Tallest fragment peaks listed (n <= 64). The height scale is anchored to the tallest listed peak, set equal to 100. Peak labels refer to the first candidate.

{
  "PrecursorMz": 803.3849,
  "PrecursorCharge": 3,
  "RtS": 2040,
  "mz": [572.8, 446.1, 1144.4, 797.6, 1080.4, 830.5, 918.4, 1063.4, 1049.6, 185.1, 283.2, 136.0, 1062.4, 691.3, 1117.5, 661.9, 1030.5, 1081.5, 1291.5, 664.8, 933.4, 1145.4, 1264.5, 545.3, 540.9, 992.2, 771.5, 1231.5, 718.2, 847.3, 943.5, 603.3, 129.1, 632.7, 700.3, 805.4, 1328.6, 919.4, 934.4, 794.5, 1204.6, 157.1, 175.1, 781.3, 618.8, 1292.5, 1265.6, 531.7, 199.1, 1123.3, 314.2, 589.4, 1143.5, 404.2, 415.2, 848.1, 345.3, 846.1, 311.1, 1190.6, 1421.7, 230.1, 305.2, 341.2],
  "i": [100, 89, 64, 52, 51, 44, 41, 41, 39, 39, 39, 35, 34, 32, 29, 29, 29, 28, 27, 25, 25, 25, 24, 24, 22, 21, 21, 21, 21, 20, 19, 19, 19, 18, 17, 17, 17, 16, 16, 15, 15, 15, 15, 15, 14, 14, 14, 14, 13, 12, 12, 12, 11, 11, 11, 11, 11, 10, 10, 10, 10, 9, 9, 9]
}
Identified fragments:
175.1 → y1 +R
345.3 → y3 +VA
603.3 → y5 +EE
718.2 → y6 +D
847.3 → y7 +E
918.4 → y8 +A
1144.4 → y10 +PE
572.8 → y10++
1231.5 → y11 +S
1328.6 → y12 +P
664.8 → y12++
992.2 → y18++
661.9 → y18+++
1049.6 → y19++ +D
1123.3 → y20++ +F
311.1 → b2 +YF
1080.4 → b9
540.9 → b9++
589.4 → b10++ +P
1264.5 → b11 +S
632.7 → b11++
781.3 → b14++ +PEA
846.1 → b15++ +E
1117.5 → b20++
157.1 → y1-H2O
691.3 → y13-H2O++
1062.4 → b9-H2O
1063.4 → b9-NH3
283.2 → a2
797.6 → prec-H2O+++
136.0 → imm Y
848.1 → y7 isotope
919.4 → y8 isotope
1081.5 → b9 isotope
1145.4 → y10 isotope
1265.6 → b11 isotope
Candidate: YFDGLREKAPSPEAEDEEVAR, confident
Explained intensity: 64% | From protein: Retinol dehydrogenase 13 (Rdh13, Q8CEE7) | Protein's organism: Mus musculus

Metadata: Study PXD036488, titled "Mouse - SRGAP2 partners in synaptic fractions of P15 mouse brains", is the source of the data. Material from Mus musculus was analysed. Sample details: strain: Swiss; material: brain synaptic membrane fraction; time: postnatal day 15; extract: co-immunoprecipitation, on-bead tryptic digest. Digestion of the proteins employed trypsin. Note that the data were acquired on Orbitrap Fusion with HCD fragmentation. Low-resolution MS/MS; allow 0.5 m/z on fragment masses.